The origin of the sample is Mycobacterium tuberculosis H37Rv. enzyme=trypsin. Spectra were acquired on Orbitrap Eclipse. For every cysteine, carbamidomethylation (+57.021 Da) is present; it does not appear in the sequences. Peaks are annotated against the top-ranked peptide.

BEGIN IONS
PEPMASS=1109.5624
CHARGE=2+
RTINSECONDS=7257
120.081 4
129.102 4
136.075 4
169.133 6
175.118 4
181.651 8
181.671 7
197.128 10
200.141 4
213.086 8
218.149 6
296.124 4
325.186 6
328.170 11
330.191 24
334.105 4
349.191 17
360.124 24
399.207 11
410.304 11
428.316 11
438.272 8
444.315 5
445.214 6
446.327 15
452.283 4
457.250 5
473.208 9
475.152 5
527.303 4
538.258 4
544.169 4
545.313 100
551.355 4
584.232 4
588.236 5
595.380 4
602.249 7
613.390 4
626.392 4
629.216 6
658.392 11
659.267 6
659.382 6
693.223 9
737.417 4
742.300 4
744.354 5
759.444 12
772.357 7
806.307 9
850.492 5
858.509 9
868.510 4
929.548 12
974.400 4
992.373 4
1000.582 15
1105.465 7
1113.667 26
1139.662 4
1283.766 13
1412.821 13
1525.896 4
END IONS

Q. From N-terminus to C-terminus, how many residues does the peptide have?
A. Length: 21 residues.

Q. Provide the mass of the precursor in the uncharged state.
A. The neutral mass is 2217.110 Da, from (m/z − 1.00728) × 2.

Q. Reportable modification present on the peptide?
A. Yes, record oxidation on M6.

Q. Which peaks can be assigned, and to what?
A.
218.15 → y2
349.19 → y3
545.31 → y5
658.39 → y6
759.44 → y7
858.51 → y8
929.55 → y9
1000.58 → y10
1113.67 → y11
1283.77 → y13
1412.82 → y14
1525.90 → y15
334.11 → b3
693.22 → b6
806.31 → b7
992.37 → b9
1105.47 → b10
129.10 → y1-H2O
200.14 → y2-H2O
169.13 → PV-CO internal
197.13 → PV internal
213.09 → DP internal
328.17 → PVM internal
360.12 → PDM[Oxidation] internal
399.21 → PVMA internal
473.21 → PDM[Oxidation]I internal
475.15 → DPDM[Oxidation] internal
602.25 → PDM[Oxidation]IE internal
659.27 → PDM[Oxidation]IEG internal

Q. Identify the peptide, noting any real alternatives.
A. MSDPDM[Oxidation]IEGIIAAVTIPVMAK
Estimated confidence: highly likely
Runners-up: M[Oxidation]SDPDMIEGIIAAVTIPVMAK (less likely)

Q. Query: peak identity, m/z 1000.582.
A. m/z 1000.582 is labelled y10, which refers to the last 10 residues (AAVTIPVMAK), charge 1+.

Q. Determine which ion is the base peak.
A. For m/z 545.313, the assignment is y5: the last 5 residues (PVMAK), charge 1+.